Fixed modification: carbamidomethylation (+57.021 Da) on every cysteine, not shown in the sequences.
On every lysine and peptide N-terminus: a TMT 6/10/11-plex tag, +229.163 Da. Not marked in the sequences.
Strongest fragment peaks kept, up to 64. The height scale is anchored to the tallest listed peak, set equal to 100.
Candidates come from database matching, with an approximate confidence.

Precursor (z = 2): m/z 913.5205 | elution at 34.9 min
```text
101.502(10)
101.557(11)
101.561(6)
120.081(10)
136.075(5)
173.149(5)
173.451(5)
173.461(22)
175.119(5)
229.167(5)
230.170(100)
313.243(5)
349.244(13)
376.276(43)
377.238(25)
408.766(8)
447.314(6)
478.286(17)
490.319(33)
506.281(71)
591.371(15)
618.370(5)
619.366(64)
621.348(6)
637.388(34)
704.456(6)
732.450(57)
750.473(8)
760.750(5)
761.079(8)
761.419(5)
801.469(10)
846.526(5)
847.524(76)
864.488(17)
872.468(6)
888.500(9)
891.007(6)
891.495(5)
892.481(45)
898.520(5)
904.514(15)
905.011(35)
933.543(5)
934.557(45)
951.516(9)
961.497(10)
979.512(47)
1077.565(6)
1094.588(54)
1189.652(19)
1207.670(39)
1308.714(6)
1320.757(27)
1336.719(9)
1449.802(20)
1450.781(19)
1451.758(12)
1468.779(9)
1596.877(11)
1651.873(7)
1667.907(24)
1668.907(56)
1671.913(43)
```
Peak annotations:
y1	376.276
y2	490.319
y3	637.388
y4	750.473
y5	847.524
y6	934.557
y7	1094.588
y8	1207.670
y9	1320.757
y10	1449.802
b1	377.238
b2	506.281
b3	619.366
b4	732.450
b5	892.481
b6	979.512
b8	1189.652
b9	1336.719
y7-NH3	1077.565
b6-H2O	961.497
a1	349.244
a2	478.286
a3	591.371
a4	704.456
a5	864.488
a6	951.516
precursor-H2O++	904.514
precursor-NH3++	905.011
imm. F	120.081
tag ion	230.170
Putative IDs:
1) FELLCSPLFNK	almost certain, 99%
Modified residues: only the fixed ones
Chemical formula: C80[13C]8H138N16[15N]2O21S
Calculated mass: 1825.0214 Da
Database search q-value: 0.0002

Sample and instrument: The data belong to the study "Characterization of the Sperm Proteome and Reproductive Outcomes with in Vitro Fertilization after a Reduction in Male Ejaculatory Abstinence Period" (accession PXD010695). Origin (species): Homo sapiens. Sample conditions: material: sperm from semen; clinical group: normal. Peptides were generated by digestion with trypsin. Instrument used: Orbitrap Fusion. Fragmentation used: HCD.